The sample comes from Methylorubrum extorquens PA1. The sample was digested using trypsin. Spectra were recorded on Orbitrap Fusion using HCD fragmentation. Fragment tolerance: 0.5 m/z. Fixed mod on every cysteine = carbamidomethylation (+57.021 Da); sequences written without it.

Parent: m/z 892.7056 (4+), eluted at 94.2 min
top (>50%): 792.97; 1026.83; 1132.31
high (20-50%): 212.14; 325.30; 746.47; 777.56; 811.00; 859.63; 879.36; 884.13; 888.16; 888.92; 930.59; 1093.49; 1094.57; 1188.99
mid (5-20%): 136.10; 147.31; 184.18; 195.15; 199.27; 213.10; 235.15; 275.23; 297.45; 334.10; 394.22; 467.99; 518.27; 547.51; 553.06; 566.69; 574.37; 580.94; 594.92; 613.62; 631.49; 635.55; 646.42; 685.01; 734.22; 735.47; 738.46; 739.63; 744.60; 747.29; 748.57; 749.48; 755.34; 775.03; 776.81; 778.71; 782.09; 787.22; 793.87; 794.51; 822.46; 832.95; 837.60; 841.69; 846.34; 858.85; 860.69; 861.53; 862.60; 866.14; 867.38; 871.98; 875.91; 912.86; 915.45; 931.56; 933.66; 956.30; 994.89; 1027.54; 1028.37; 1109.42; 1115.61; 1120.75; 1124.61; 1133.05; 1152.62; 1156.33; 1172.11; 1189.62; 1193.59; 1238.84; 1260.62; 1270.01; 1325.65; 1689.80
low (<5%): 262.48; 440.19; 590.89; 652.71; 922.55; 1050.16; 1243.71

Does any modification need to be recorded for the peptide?
Yes, the peptide is modified: oxidation on M13.

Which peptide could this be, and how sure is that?
1. GHEGSPLVVGNIM[+15.9949]YVHTPFPNIVYALDLDQGAK, probability 0.98

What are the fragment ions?
y1 147.31
y3 275.23
y5 518.27
y6 631.49
y7 746.47
y8 859.63
y9 930.59
y10 1093.49
y23+++ 879.36
b2 195.15
b8 777.56
b10 933.66
b12++ 580.94
b19++ 1026.83
b21++ 1132.31
b21+++ 755.34
b22++ 1188.99
b22+++ 792.97
y17-H2O++ 922.55
immonium Y 136.10
y7 isotope 747.29
b8 isotope 778.71
y8 isotope 860.69